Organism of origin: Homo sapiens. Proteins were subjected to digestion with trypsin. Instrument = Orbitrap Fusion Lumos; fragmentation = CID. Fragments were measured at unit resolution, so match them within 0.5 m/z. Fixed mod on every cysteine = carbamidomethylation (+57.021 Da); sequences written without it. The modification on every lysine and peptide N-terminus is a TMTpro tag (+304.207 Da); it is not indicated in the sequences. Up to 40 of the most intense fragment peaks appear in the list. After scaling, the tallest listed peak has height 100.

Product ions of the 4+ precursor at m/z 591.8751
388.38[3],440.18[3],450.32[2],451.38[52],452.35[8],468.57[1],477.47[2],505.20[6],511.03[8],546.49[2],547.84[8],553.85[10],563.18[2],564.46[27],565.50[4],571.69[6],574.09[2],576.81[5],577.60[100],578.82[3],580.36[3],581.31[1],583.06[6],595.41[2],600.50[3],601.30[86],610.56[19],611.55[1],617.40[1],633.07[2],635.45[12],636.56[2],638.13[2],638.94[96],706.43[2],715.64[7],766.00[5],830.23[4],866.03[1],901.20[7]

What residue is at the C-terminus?
K = lysine.

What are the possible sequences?
KNPASLPLTQAALK (high, 99%)

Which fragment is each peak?
451.38 [y1] | 564.46 [y2] | 635.45 [y3] | 553.85 [b5²⁺] | 610.56 [b6²⁺] | 715.64 [b8²⁺] | 766.00 [b9²⁺] | 830.23 [b10²⁺] | 901.20 [b12²⁺] | 452.35 [y1+i] | 565.50 [y2+i] | 636.56 [y3+i]

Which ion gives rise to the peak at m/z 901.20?
The ion at m/z 901.20 is b12²⁺, corresponding to the first 12 residues (KNPASLPLTQAA), charge 2+.

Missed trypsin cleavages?
missed=1; after K1.